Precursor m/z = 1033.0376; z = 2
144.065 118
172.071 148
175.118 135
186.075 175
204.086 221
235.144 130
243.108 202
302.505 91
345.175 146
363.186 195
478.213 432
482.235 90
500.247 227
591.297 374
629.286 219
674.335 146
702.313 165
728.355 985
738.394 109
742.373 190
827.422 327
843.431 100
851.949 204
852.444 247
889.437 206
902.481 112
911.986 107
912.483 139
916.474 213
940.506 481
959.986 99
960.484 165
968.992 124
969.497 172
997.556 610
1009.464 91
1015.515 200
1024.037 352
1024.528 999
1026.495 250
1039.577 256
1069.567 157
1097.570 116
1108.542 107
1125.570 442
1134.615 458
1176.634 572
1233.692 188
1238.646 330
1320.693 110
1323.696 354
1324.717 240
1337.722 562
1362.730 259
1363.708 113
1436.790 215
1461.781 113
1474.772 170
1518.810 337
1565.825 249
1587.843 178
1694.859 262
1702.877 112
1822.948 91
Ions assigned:
mz,ion
172.071,b2
243.108,b3
345.175,y3-H2O
363.186,y3
478.213,y4
482.235,b5-H2O
500.247,b5
591.297,y5
629.286,b6
728.355,y6
742.373,b7
827.422,y7
843.431,b15-NH3²⁺
851.949,b15²⁺
852.444,b15²⁺ iso1
889.437,b8
911.986,y15²⁺
912.483,y15²⁺ iso1
916.474,b16²⁺
940.506,y8
959.986,b17²⁺
960.484,b17²⁺ iso1
1009.464,b9-NH3
1024.037,precursor-H2O²⁺
1024.528,precursor-NH3²⁺
1026.495,b9
1039.577,y9
1097.570,a10
1108.542,b10-NH3
1125.570,b10
1176.634,y10
1238.646,b11
1320.693,b12-NH3
1323.696,y11
1337.722,b12
1436.790,y12
1474.772,b13
1565.825,y13
1587.843,b14
1694.859,y14
1702.877,b15
1822.948,y15
Interpretation: NGAKEELFHVLVHLDESK
How sure: 0.99
Formula: C92H145N25O29; Calculated mass: 2064.0640 Da; Bonds covered: 16 of 17; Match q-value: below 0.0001; Source protein: Apolipophorins (100120378, A0A7M7G5E8); Protein positions: 2416-2433; Neutral mass: 2064.061 Da

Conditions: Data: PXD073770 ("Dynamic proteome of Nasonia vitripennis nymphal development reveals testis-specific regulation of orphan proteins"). The analysed material came from Nasonia vitripennis. Enzyme used for proteolysis: trypsin. The mass spectrometer used for acquisition was Q Exactive HF.